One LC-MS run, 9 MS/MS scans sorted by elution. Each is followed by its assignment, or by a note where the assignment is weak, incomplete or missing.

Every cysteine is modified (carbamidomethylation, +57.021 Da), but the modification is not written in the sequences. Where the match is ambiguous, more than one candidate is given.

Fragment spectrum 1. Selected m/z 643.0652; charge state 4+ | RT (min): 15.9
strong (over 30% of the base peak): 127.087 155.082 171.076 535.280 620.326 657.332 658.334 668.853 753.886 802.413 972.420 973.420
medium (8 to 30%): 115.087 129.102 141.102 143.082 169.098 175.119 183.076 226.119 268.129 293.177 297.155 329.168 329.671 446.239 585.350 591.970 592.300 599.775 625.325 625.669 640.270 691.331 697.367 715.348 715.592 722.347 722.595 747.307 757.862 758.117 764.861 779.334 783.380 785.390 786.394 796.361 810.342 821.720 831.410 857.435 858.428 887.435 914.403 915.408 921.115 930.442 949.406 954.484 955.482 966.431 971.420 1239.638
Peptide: VGPP[Oxidation]GSNGNP[Oxidation]GPP[Oxidation]GPP[Oxidation]GPSGKDGPKGAR (35%) or something unlisted (65%)
Ion assignments: 175.119 (y1); 585.350 (y6); 293.177 (y6²⁺); 1239.638 (y13); 620.326 (y13²⁺); 668.853 (y14²⁺); 446.239 (y14³⁺); 697.367 (y15²⁺); 753.886 (y16²⁺); 802.413 (y17²⁺); 535.280 (y17³⁺); 591.970 (y19³⁺); 796.361 (b9); 966.431 (b11); 779.334 (b9-NH3); 949.406 (b11-NH3); 129.102 (a2); 268.129 (internal GPP[Oxidation]); 592.300 (y19³⁺ M+1)

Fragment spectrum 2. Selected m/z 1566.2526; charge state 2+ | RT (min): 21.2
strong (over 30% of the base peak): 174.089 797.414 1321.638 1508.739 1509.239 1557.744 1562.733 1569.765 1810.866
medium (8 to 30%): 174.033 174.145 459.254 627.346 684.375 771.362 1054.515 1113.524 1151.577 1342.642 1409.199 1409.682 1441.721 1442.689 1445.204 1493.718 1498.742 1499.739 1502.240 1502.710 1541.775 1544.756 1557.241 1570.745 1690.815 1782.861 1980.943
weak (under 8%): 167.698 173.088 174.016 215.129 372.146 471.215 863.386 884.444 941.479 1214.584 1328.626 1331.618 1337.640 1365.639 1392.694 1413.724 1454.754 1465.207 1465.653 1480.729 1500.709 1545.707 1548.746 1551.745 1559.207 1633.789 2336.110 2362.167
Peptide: DGAAGVKGDRGETGAVGAP[Oxidation]GAP[Oxidation]GPP[Oxidation]GSP[Oxidation]GPAGPTGK (70%) or something unlisted (30%)
Ion assignments: 459.254 (y5); 627.346 (y7); 684.375 (y8); 797.414 (y9); 884.444 (y10); 941.479 (y11); 1054.515 (y12); 1151.577 (y13); 1321.638 (y15); 1392.694 (y16); 1562.733 (y18); 1633.789 (y19); 1690.815 (y20); 1409.199 (y32²⁺); 1508.739 (y35²⁺); 372.146 (b5); 471.215 (b6); 771.362 (b9); 1113.524 (b12); 1214.584 (b13); 1342.642 (b15); 1441.721 (b16); 1498.742 (b17); 1569.765 (b18); 1810.866 (b21); 1980.943 (b23); 1365.639 (b32²⁺); 1544.756 (y18-H2O); 1545.707 (y18-NH3); 1499.739 (y35-H2O²⁺); 1480.729 (b17-H2O); 1551.745 (b18-H2O); 1328.626 (b31-NH3²⁺); 1541.775 (a18); 1557.241 (prec-H2O²⁺); 1557.744 (prec-NH3²⁺); 1509.239 (y35²⁺ M+1)

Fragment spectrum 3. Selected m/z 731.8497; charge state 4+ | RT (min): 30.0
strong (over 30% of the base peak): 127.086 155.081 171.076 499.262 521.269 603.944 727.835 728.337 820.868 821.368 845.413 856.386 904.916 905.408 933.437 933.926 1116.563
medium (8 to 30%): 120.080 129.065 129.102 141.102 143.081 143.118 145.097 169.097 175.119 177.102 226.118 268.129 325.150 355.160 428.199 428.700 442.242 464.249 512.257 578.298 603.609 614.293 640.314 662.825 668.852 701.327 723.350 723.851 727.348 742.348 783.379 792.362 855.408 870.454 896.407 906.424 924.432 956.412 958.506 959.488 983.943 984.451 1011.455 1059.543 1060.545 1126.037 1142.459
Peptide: GPP[Oxidation]GPVGPP[Oxidation]GLTGPAGEP[Oxidation]GREGSP[Oxidation]GADGPP[Oxidation]GR (70%) or something unlisted (30%)
Ion assignments: 175.119 (y1); 442.242 (y4); 499.262 (y5); 614.293 (y6); 742.348 (y8); 855.408 (y9); 428.199 (y9²⁺); 727.835 (y15²⁺); 792.362 (y16²⁺); 820.868 (y17²⁺); 856.386 (y18²⁺); 904.916 (y19²⁺); 603.609 (y19³⁺); 933.437 (y20²⁺); 983.943 (y21²⁺); 155.081 (b2); 268.129 (b3); 325.150 (b4); 521.269 (b6); 578.298 (b7); 845.413 (b10); 958.506 (b11); 1059.543 (b12); 1116.563 (b13); 924.432 (y10-H2O); 896.407 (y19-NH3²⁺); 127.086 (a2); 727.348 (prec-H2O⁴⁺); 129.065 (internal AG); 141.102 (internal PA-CO); 143.081 (internal P[Oxidation]G-CO); 169.097 (internal PA); 171.076 (internal P[Oxidation]G); 226.118 (internal GPA); 355.160 (internal PAGE); 464.249 (internal PP[Oxidation]GPV); 428.700 (y9²⁺ M+1); 603.944 (y19³⁺ M+1); 728.337 (y15²⁺ M+1); 821.368 (y17²⁺ M+1); 984.451 (y21²⁺ M+1); 1060.545 (b12 M+1)

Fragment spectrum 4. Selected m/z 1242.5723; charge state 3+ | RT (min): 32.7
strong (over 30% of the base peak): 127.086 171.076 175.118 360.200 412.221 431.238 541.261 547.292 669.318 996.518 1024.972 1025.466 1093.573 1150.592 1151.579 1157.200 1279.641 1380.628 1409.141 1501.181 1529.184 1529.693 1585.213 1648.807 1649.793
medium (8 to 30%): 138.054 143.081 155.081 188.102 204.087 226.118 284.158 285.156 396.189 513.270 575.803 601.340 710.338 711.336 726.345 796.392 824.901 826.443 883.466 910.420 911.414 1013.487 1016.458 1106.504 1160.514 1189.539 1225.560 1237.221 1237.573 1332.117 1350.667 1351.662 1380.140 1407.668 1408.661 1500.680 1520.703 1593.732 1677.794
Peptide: AGEP[Oxidation]GLQGP[Oxidation]AGPP[Oxidation]GEKGEP[Oxidation]GDDGPSGAEGPP[Oxidation]GPQGLAGQR (65%) or something unlisted (35%)
Ion assignments: 175.118 (y1); 360.200 (y3); 431.238 (y4); 601.340 (y6); 826.443 (y8); 883.466 (y9); 996.518 (y10); 1093.573 (y11); 547.292 (y11²⁺); 1150.592 (y12); 575.803 (y12²⁺); 1279.641 (y13); 1350.667 (y14); 796.392 (y17²⁺); 1648.807 (y18); 824.901 (y18²⁺); 1024.972 (y22²⁺); 1380.140 (y29²⁺); 1408.661 (y30²⁺); 1500.680 (y32²⁺); 1529.184 (y33²⁺); 1649.793 (y35²⁺); 541.261 (b6); 669.318 (b7); 726.345 (b8); 910.420 (b10); 1677.794 (b18); 1016.458 (y22-NH3²⁺); 1237.573 (y26-H2O²⁺); 1520.703 (y33-NH3²⁺); 1160.514 (b13-NH3); 513.270 (a6); 127.086 (internal GP-CO); 143.081 (internal P[Oxidation]G-CO); 155.081 (internal GP); 171.076 (internal P[Oxidation]G); 226.118 (internal PQ); 284.158 (internal P[Oxidation]GL); 396.189 (internal P[Oxidation]GPQ); 412.221 (internal P[Oxidation]GLQ); 1025.466 (y22²⁺ M+1); 1351.662 (y14 M+1); 1529.693 (y33²⁺ M+1)

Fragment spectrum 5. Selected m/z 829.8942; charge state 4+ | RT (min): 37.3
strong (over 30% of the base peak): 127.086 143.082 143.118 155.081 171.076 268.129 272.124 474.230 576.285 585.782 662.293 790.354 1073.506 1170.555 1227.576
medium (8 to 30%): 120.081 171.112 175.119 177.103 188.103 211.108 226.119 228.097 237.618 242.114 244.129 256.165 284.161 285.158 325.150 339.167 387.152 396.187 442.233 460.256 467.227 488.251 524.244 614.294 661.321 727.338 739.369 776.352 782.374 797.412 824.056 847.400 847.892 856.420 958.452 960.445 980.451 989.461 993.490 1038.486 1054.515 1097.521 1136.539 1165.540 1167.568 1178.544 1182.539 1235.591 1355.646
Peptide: GLP[Oxidation]GTP[Oxidation]GTDGPKGASGP[Oxidation]AGPP[Oxidation]GAQGPP[Oxidation]GLQGMP[Oxidation]GER (25%) or GLP[Oxidation]GTP[Oxidation]GTDGP[Oxidation]KGASGPAGPP[Oxidation]GAQGPP[Oxidation]GLQGMP[Oxidation]GER (10%) or something unlisted (65%)
Ion assignments, assuming the first: 175.119 (y1); 474.230 (y4); 237.618 (y4²⁺); 662.293 (y6); 790.354 (y7); 960.445 (y9); 1073.506 (y10); 1170.555 (y11); 585.782 (y11²⁺); 1227.576 (y12); 614.294 (y12²⁺); 1355.646 (y13); 847.400 (y17²⁺); 171.112 (b2); 284.161 (b3); 442.233 (b5); 1167.568 (b13); 143.118 (a2); 256.165 (a3); 226.119 (internal AGP); 242.114 (internal GP[Oxidation]A); 268.129 (internal GPP[Oxidation]); 272.124 (internal P[Oxidation]GT); 325.150 (internal GPP[Oxidation]G); 339.167 (internal P[Oxidation]AGP); 387.152 (internal P[Oxidation]GTD); 396.187 (internal QGPP[Oxidation]); 467.227 (internal PP[Oxidation]GAQ); 524.244 (internal PP[Oxidation]GAQG)

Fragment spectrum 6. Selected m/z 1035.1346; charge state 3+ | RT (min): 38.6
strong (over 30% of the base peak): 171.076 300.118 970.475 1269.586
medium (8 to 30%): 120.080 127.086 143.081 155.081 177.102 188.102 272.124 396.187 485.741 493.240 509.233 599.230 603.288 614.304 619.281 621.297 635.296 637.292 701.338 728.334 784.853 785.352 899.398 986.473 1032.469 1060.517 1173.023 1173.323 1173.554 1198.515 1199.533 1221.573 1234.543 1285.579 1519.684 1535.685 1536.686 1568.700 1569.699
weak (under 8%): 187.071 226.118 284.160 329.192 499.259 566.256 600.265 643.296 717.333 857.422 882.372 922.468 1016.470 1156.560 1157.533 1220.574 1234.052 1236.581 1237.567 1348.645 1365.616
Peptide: GP[Oxidation]P[Oxidation]GPAGAP[Oxidation]GPQGFQGNP[Oxidation]GEP[Oxidation]GEP[Oxidation]GVSGPMGPR (30%) or something unlisted (70%)
Ion assignments: 329.192 (y3); 614.304 (y6); 701.338 (y7); 857.422 (y9); 970.475 (y10); 485.741 (y10²⁺); 1269.586 (y13); 635.296 (y13²⁺); 728.334 (y15²⁺); 1568.700 (y16); 784.853 (y16²⁺); 1234.052 (y25²⁺); 171.076 (b2); 509.233 (b6); 566.256 (b7); 637.292 (b8); 1032.469 (b12); 1535.685 (b17); 619.281 (b8-H2O); 143.081 (a2); 127.086 (internal GP-CO); 155.081 (internal GP); 187.071 (internal GE); 226.118 (internal PQ); 300.118 (internal P[Oxidation]GE); 396.187 (internal P[Oxidation]GPQ); 599.230 (internal P[Oxidation]GEP[Oxidation]GE); 120.080 (imm(F)); 785.352 (y16²⁺ M+1); 1536.686 (b17 M+1); 1569.699 (y16 M+1)

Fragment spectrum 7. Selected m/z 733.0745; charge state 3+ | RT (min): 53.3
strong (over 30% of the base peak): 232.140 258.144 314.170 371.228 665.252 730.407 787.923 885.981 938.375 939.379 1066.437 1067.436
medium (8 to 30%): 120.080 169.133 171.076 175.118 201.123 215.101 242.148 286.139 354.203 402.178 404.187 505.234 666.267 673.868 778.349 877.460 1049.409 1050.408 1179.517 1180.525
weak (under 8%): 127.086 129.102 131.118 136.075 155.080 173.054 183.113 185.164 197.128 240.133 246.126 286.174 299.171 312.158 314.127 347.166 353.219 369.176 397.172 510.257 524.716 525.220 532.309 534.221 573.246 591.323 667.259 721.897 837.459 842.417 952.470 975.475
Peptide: VDVIPVN[Deamidated]LPGEHGQRLPISR (90%)
Ion assignments: 175.118 (y1); 532.309 (y9²⁺); 673.868 (y12²⁺); 730.407 (y13²⁺); 787.923 (y14²⁺); 837.459 (y15²⁺); 885.981 (y16²⁺); 215.101 (b2); 314.170 (b3); 721.897 (y13-NH3²⁺); 877.460 (y16-NH3²⁺); 286.174 (a3)

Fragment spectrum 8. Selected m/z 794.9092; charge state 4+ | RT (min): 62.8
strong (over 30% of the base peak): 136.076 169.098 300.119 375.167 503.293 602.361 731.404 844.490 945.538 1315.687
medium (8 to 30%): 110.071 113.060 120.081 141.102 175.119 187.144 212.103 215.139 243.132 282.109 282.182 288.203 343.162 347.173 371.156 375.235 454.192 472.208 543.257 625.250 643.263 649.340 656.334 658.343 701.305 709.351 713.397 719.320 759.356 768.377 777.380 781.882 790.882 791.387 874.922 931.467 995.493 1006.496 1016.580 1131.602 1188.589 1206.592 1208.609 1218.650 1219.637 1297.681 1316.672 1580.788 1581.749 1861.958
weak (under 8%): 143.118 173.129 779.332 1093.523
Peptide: VN[Deamidated]SAYQDKVSLPNYPAIPSDATLEVQSLR (85%) or VNSAYQ[Deamidated]DKVSLPNYPAIPSDATLEVQSLR (15%)
Ion assignments, assuming the first: 175.119 (y1); 288.203 (y2); 375.235 (y3); 503.293 (y4); 602.361 (y5); 731.404 (y6); 844.490 (y7); 945.538 (y8); 1016.580 (y9); 1131.602 (y10); 1218.650 (y11); 1315.687 (y12); 658.343 (y12²⁺); 779.332 (b7); 1006.496 (b9); 1093.523 (b10); 1206.592 (b11); 709.351 (b13²⁺); 790.882 (b14²⁺); 874.922 (b16²⁺); 1861.958 (b17); 931.467 (b17²⁺); 713.397 (y6-H2O); 1297.681 (y12-H2O); 649.340 (y12-H2O²⁺); 1188.589 (b11-H2O); 781.882 (b14-H2O²⁺); 141.102 (internal PA-CO); 169.098 (internal PA); 187.144 (internal TL-CO); 212.103 (internal PN); 215.139 (internal TL); 243.132 (internal LE); 282.109 (internal PSD-H2O); 282.182 (internal PAI); 300.119 (internal PSD); 371.156 (internal PSDA); 375.167 (internal PNY); 472.208 (internal PSDAT); 543.257 (internal PNYPA); 136.076 (imm(Y)); 791.387 (b14²⁺ M+1)

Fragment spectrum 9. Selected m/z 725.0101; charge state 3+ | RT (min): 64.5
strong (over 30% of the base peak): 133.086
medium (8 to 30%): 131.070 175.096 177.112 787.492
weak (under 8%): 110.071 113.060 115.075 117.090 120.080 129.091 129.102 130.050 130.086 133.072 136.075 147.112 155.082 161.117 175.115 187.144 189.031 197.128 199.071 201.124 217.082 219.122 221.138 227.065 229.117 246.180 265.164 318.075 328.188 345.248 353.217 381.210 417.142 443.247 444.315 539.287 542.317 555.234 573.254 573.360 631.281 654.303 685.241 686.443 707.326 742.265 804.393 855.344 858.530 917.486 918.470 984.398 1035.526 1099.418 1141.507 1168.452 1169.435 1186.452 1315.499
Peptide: [Formyl]-CEVMHGIEDSEATLEVVVK (90%)
Ion assignments: 147.112 (y1); 246.180 (y2); 345.248 (y3); 444.315 (y4); 573.360 (y5); 686.443 (y6); 787.492 (y7); 858.530 (y8); 189.031 (b1); 318.075 (b2); 417.142 (b3); 685.241 (b5); 742.265 (b6); 855.344 (b7); 984.398 (b8); 1099.418 (b9); 1186.452 (b10); 1315.499 (b11); 129.102 (y1-H2O); 130.086 (y1-NH3); 1168.452 (b10-H2O); 328.188 (internal EVV); 443.247 (internal TLEV); 110.071 (imm(H))

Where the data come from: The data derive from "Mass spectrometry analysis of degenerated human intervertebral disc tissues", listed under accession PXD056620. In terms of species, the sample is from Homo sapiens. FFPE sections lysed in SDS/TEAB, sonicated, S-Trap trypsin digestion, R3 desalting; nanoLC (UltiMate 3000) on Q Exactive HF Orbitrap, DDA, label-free. Sample conditions: material: intervertebral disc; clinical group: degenerative disc disease. Digestion: trypsin. Data were collected with HCD fragmentation on Q Exactive HF.